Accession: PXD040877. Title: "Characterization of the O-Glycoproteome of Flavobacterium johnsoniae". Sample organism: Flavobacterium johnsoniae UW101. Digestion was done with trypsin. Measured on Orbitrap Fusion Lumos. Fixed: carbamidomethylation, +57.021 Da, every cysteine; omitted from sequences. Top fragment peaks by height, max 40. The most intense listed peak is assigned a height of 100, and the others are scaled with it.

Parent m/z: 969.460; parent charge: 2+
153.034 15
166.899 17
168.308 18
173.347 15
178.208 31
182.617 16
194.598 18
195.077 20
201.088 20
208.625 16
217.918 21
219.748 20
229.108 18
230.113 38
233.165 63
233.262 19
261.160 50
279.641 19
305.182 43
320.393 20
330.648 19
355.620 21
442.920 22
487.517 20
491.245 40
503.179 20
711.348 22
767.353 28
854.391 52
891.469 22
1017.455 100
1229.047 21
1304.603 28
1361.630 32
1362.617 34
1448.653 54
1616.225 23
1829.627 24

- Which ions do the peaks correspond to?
  int. EA 201.088, int. TQ 230.113, a2 233.165, b2 261.160, y3 305.182, y5 491.245, y7 767.353, y8 854.391, y9 1017.455, y12 1304.603, y13 1361.630, y14 1448.653

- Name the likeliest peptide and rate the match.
  IFTQSGSTVYSFEADTGK
Est. probability: 99%

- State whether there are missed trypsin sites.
  Missed sites: 0.

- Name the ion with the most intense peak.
  The annotation at m/z 1017.455 is y9, which stands for the last 9 residues (YSFEADTGK), charge 1+.

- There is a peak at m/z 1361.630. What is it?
  The peak at m/z 1361.630 belongs to y13, i.e. the last 13 residues (GSTVYSFEADTGK), charge 1+.

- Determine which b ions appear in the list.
  b2.